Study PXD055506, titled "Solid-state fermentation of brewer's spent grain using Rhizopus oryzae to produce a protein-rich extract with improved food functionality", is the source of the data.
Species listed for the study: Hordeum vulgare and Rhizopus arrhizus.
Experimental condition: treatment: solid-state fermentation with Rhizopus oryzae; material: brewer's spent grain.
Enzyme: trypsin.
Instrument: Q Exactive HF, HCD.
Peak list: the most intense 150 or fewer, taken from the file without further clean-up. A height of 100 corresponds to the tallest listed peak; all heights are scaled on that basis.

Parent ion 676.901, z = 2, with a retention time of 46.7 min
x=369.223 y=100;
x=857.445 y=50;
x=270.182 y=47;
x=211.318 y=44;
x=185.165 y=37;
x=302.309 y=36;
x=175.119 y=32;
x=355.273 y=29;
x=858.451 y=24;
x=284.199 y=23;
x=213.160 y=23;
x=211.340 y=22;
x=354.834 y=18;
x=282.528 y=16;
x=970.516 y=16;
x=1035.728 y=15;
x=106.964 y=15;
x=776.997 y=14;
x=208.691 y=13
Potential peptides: {"LVGLLPIYDPPR": "strong, 90%"}
Modified residues: none
Calculated monoisotopic mass: 1351.7864 Da
Matched intensity: 46%
Cleavages seen: 4 of 11
Precursor neutral mass: 1351.787 Da
Residues the ladder does not order: L1-V2, L4-D9
Peak labels: 175.119 = y1 +R, 369.223 = y3 +PP, 213.160 = b2 +LV, 270.182 = b3 +G, 185.165 = a2, 284.199 = internal GLL